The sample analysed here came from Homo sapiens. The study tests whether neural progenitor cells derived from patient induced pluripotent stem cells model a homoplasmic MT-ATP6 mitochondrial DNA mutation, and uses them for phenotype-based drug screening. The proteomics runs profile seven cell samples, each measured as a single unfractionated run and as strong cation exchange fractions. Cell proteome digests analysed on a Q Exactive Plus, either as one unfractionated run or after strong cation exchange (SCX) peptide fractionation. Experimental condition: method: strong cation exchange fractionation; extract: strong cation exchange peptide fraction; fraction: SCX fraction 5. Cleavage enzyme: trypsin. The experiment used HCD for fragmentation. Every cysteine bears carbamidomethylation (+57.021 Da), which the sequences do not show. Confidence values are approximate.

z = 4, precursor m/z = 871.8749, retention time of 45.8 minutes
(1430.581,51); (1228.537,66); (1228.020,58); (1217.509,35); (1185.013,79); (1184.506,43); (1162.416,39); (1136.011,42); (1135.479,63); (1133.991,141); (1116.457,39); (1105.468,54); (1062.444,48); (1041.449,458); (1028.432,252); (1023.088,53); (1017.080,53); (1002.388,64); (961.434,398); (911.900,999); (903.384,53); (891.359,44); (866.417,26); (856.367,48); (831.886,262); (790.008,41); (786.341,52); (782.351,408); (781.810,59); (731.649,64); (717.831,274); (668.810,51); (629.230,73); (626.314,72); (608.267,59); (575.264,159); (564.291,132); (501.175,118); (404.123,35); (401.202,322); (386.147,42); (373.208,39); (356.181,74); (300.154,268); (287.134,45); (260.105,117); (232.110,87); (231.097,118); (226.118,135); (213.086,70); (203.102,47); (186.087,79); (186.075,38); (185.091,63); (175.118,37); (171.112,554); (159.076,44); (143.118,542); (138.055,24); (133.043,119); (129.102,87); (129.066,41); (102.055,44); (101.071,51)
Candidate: GIETPQCDQSTGQCVCVEGVEGPRCDKCTR isolated at M+1
Chance of being right: 90%
Modified residues: only the fixed ones
Formula: C135H223N45O53S5
Explained intensity: 87%
Protein: Laminin subunit beta-1 (LAMB1, P07942)
Position in protein: 1138-1167
Order not shown by the fragments: G1-I2, P5-Q6, D8-Q9, G19-E21, G22-D26, K27-T29
Labelled peaks: {"101.071": "Q immonium", "102.055": "E immonium", "133.043": "C(cam) immonium", "143.118": "a2", "159.076": "internal TG", "171.112": "b2", "175.118": "y1", "186.087": "internal GQ", "203.102": "internal ET-CO", "213.086": "internal ET-H2O", "226.118": "internal PQ", "231.097": "internal ET", "232.110": "internal CV-CO", "260.105": "internal CV", "287.134": "internal TGQ", "300.154": "b3", "373.208": "a4", "386.147": "internal PQC", "401.202": "b4", "404.123": "internal QCD", "501.175": "internal PQCD", "564.291": "y4", "575.264": "y9(2+)", "608.267": "y15(3+)", "626.314": "b6", "629.230": "internal PQCDQ", "717.831": "y12(2+)", "782.351": "y13(2+)", "786.341": "b7", "790.008": "y20(3+)", "831.886": "y14(2+)", "903.384": "y15-NH3(2+)", "911.900": "y15(2+)", "961.434": "y16(2+)", "1028.432": "y26(3+)", "1041.449": "y17(2+)", "1105.468": "y18(2+)", "1116.457": "b10", "1133.991": "y19(2+)", "1184.506": "y20(2+)", "1185.013": "y20(2+) iso1", "1217.509": "b11", "1228.020": "y21(2+)"}